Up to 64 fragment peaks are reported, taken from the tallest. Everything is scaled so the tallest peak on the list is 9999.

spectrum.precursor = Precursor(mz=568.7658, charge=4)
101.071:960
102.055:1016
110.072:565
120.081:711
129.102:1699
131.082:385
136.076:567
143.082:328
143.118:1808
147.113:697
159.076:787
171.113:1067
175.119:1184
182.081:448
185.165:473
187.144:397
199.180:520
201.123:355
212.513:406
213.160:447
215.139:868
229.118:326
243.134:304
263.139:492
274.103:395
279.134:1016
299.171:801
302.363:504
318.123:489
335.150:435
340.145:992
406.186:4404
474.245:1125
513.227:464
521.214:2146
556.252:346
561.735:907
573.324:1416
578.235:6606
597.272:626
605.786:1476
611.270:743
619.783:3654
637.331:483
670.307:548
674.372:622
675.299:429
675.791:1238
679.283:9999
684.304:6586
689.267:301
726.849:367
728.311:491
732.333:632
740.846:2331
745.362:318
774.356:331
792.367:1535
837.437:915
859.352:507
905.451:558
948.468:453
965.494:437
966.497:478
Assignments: 102.055 = immonium E | 110.072 = immonium H | 131.082 = int. TG-CO | 159.076 = int. TG | 175.119 = y1 | 187.144 = int. IT-CO | 201.123 = int. VE-CO | 215.139 = int. IT | 229.118 = int. VE | 243.134 = int. LE | 274.103 = int. TGD | 318.123 = y2-NH3 | 335.150 = y2 | 340.145 = y6²⁺ | 406.186 = y3 | 513.227 = b8²⁺ | 521.214 = y4 | 561.735 = b9-NH3²⁺ | 578.235 = y5 | 611.270 = b10-NH3²⁺ | 619.783 = b10²⁺ | 637.331 = b5 | 675.299 = b11-H2O²⁺ | 675.791 = b11-NH3²⁺ | 679.283 = y6 | 684.304 = b11²⁺ | 732.333 = b12-NH3²⁺ | 740.846 = b12²⁺ | 774.356 = y7-H2O | 792.367 = y7 | 905.451 = y8
Rank 1: KLEEHNC[Carbamidomethyl]NNVELITGDAC[Carbamidomethyl]R (0.99)
PTMs: carbamidomethylation on C7 and carbamidomethylation on C18; Chemical formula: C91H150N30O34S2; Calculated mass: 2271.0372 Da; Share of listed intensity explained: 69%; Cleavages seen: 11 of 18; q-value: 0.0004; Neutral mass: 2271.034 Da; Order not shown by the fragments: K1-H5, N6-N8, N9-V10

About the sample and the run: Source organism: Legionella pneumophila. Peptides were generated by digestion with trypsin. The measurements used Q Exactive as the mass spectrometer and HCD for fragmentation.